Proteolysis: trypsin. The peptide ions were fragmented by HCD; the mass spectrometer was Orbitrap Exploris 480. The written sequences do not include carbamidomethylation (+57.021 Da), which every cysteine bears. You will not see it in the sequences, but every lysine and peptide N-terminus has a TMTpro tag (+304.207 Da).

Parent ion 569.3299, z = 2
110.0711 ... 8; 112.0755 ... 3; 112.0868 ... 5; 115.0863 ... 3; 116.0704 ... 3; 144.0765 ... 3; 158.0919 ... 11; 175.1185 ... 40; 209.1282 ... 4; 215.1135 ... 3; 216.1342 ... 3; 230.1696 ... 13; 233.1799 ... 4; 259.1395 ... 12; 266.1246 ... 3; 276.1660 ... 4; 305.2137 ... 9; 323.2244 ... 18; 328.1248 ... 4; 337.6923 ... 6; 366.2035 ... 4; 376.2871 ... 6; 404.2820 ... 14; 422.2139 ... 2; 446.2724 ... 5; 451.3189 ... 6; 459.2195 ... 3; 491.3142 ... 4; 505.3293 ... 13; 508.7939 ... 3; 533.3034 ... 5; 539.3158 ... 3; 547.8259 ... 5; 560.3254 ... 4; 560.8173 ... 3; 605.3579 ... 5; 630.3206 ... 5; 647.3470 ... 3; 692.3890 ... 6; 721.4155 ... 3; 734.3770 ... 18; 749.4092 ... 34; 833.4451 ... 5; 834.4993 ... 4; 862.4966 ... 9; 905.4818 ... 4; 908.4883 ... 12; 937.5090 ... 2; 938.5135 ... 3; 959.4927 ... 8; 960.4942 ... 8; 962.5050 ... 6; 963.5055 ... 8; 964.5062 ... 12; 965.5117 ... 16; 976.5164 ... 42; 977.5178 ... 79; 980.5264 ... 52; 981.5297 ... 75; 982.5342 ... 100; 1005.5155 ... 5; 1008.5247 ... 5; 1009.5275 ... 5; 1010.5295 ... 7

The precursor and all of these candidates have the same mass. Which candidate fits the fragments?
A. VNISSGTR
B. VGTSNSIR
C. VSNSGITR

C, sequence VSNSGITR.

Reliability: almost certain, 99%
Interpreted peaks: y1 = 175.1185 | b5 = 749.4092 | y7 = 734.3770 | b1 = 404.2820 | y2-NH3 = 259.1395 | y1-NH3 = 158.0919 | whole tag = 305.2137 | b6 = 862.4966 | b4 = 692.3890 | a1 = 376.2871 | b3 = 605.3579 | y5 = 533.3034 | immonium R-NH3 = 112.0868 | y6-NH3 = 630.3206 | y4 = 446.2724 | b2 = 491.3142 | a6 = 834.4993 | parent-H2O++ = 560.3254 | y2 = 276.1660 | a5 = 721.4155 | parent-NH3++ = 560.8173 | y6 = 647.3470